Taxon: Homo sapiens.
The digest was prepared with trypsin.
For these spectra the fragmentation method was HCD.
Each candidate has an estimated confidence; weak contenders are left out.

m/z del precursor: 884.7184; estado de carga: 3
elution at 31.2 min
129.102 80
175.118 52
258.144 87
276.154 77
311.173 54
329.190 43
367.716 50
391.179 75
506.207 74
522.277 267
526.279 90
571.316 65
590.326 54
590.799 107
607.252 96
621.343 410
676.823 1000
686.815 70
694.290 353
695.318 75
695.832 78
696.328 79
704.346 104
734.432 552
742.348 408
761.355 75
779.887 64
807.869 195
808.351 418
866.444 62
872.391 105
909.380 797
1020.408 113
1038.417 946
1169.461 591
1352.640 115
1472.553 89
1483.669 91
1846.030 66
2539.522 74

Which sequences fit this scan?
1. KQQHVISTEEGDMMETNSTDDEK [high, 99%]

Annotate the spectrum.
m/z 676.823: b12^2
m/z 1038.417: y9
m/z 909.380: y8
m/z 1169.461: y10
m/z 734.432: b6
m/z 621.343: b5
m/z 742.348: b13^2
m/z 694.290: y6
m/z 522.277: b4
m/z 807.869: b14^2
m/z 1352.640: b12
m/z 1020.408: y9-18
m/z 590.799: b10^2
m/z 872.391: b15^2
m/z 607.252: y5
m/z 1483.669: b13
m/z 526.279: b9^2
m/z 1472.553: y13
m/z 258.144: y2-18
m/z 129.102: y1-18
m/z 276.154: y2
m/z 391.179: y3
m/z 506.207: y4
m/z 311.173: b5^2
m/z 367.716: b6^2

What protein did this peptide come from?
Histone deacetylase complex subunit SAP130 (SAP130, Q9H0E3), residues 838 to 860.

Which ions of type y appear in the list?
y2, y3, y4, y5, y6, y8, y9, y10 and y13.

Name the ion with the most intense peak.
At m/z 676.823 the ion is b12^2, which denotes the first 12 residues (KQQHVISTEEGD), charge 2+.

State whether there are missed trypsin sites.
The sequence shows 1: after K1.